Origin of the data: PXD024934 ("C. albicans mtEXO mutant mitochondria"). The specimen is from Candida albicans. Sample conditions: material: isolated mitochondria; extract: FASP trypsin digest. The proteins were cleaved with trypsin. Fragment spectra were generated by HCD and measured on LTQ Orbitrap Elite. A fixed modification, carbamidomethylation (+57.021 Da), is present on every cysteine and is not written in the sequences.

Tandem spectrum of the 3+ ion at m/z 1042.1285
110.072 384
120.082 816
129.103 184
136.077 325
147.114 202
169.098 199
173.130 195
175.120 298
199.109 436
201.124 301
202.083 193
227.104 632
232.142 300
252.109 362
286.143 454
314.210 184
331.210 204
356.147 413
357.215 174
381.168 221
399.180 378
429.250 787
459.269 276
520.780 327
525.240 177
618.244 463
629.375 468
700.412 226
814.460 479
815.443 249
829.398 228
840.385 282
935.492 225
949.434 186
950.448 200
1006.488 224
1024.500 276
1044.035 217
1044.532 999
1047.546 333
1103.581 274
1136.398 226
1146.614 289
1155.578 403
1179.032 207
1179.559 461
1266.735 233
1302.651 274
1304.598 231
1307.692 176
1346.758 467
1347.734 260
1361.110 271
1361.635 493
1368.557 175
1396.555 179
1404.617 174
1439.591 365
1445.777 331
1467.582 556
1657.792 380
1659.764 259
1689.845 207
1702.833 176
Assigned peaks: nothing assigned
Sequence: no reliable match